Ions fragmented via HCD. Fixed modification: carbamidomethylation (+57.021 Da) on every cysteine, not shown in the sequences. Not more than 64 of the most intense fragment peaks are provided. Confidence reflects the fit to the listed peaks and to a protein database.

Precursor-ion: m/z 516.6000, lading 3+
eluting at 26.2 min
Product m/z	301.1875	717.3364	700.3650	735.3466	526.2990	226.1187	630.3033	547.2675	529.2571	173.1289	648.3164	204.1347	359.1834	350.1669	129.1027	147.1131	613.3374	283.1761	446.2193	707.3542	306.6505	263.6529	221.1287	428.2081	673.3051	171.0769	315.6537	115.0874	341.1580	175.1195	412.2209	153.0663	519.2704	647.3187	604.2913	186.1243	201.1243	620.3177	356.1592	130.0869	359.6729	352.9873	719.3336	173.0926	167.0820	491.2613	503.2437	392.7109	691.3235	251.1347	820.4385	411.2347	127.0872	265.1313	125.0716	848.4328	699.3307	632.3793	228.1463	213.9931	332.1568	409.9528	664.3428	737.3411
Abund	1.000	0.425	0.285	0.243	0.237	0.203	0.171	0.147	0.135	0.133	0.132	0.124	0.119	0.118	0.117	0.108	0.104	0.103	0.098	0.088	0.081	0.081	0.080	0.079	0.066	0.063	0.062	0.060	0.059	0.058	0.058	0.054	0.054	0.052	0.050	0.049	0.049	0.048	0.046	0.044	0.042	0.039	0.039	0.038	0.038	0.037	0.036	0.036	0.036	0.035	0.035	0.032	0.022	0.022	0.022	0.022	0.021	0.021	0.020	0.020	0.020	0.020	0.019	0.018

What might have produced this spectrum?
RAMSTTSISSPQPGK [0.99]

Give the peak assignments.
[(129.1027, "y1-18"), (130.0869, "y1-17"), (147.1131, "y1"), (173.1289, "internal-SI-28"), (186.1243, "y2-18"), (201.1243, "internal-SI"), (204.1347, "y2"), (226.1187, "internal-PQ"), (228.1463, "b2"), (263.6529, "y5^2+"), (265.1313, "b5-18^2+"), (283.1761, "y3-18"), (301.1875, "y3"), (315.6537, "b6-18^2+"), (359.1834, "b3"), (411.2347, "y4-18"), (412.2209, "y4-17"), (428.2081, "b4-18"), (446.2193, "b4"), (503.2437, "b10-17^2+"), (519.2704, "a5"), (526.2990, "y5"), (529.2571, "b5-18"), (547.2675, "b5"), (613.3374, "y6"), (620.3177, "a6"), (630.3033, "b6-18"), (648.3164, "b6"), (700.3650, "y7"), (707.3542, "a7"), (717.3364, "b7-18"), (735.3466, "b7"), (820.4385, "a8"), (848.4328, "b8")]

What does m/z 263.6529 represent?
At m/z 263.6529: y5^2+, corresponding to the last 5 residues (PQPGK), charge 2+.

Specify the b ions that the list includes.
b2, b3, b4, b5, b6, b7 and b8.

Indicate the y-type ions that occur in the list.
y1, y2, y3, y5, y6 and y7.

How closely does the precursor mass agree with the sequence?
Calc. m/z 516.5997, error +0.5 ppm.